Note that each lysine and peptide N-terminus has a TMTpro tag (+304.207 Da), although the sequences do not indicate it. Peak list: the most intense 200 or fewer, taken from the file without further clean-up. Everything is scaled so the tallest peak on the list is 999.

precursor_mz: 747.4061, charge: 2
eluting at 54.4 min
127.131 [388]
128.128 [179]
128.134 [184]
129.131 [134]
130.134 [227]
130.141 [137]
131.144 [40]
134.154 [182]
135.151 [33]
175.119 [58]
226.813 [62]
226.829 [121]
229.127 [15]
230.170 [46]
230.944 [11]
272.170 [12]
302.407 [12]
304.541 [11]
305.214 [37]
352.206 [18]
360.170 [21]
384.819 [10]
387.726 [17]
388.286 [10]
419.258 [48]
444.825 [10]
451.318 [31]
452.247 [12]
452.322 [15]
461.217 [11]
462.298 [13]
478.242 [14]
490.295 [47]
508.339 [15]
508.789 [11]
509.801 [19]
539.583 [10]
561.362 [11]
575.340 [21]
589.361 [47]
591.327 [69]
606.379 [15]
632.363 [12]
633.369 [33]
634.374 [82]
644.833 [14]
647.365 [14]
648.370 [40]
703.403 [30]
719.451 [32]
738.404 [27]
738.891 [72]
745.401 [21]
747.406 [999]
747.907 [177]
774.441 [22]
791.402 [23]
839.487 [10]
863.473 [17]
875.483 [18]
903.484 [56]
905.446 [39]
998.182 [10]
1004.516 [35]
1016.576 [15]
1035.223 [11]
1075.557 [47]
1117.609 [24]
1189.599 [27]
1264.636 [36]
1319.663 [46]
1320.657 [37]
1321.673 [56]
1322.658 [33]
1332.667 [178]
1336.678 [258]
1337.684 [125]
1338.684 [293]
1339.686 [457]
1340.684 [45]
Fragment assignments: y1 +R = 175.119, y4 +TMA = 478.242, y5 +L = 591.327, y7 +AE = 791.402, y8 +N = 905.446, y9 +V = 1004.516, y10 +A = 1075.557, b1 +N = 419.258, b2 +A = 490.295, b3 +V = 589.361, b4 +N = 703.403, b5 +A = 774.441, b6 +E = 903.484, b7 +L = 1016.576, b8 +T = 1117.609, y2-NH3 = 229.127, y3-NH3 = 360.170, y4-NH3 = 461.217, a2 = 462.298, a3 = 561.362, a6 = 875.483, p-H2O 2+ = 738.404, p-NH3 2+ = 738.891, p 2+ = 747.406, intact tag = 305.214, reporter = 127.131, reporter = 128.128, reporter = 128.134, reporter = 129.131, reporter = 130.134, reporter = 130.141, reporter = 131.144, reporter = 134.154, reporter = 135.151, p 2+ isotope = 747.907
Assignment: NAVNAELTMAR [99%]
PTMs: only the fixed ones; Chemical formula: C56[13C]7H109N17[15N]2O20S; Monoisotopic mass: 1492.7993 Da; Neutral mass: 1492.798 Da; Residues whose order the peaks leave open: M9-A10

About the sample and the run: Digest: trypsin. Source instrument: Orbitrap Fusion Lumos.